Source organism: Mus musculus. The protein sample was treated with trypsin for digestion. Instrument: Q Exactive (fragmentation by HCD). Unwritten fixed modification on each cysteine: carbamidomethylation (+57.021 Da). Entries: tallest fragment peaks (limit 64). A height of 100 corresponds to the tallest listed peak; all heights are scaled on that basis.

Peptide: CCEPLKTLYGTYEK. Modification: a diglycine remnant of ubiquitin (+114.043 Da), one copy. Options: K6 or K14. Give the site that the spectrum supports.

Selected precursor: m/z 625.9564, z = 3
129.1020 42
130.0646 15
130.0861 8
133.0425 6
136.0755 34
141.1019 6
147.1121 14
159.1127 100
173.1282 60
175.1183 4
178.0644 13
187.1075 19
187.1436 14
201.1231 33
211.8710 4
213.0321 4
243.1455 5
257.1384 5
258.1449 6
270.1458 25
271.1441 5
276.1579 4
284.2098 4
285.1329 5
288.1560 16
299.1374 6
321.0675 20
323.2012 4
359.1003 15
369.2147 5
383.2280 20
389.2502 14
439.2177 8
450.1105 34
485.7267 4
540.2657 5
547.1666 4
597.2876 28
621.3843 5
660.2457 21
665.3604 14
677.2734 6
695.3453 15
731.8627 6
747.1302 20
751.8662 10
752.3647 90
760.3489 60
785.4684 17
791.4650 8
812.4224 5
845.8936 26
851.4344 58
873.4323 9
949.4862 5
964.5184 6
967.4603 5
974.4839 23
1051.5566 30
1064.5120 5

Agreement with y5 at 597.2876, y6 at 760.3489 and y8 at 974.4839 is found for K6 but not for K14. Site: K6. Peptide: CCEPLK(gg)TLYGTYEK.

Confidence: 99%
Peak identities: {"y1": 147.1121, "y2": 276.1579, "y3": 439.2177, "y4": 540.2657, "y5": 597.2876, "y6": 760.3489, "y7": 873.4323, "y8": 974.4839, "y10²⁺": 665.3604, "b2": 321.0675, "b3": 450.1105, "b4": 547.1666, "b5": 660.2457, "y1-H2O": 129.1020, "y1-NH3": 130.0861, "y2-H2O": 258.1449, "a1": 133.0425, "imm Y": 136.0755}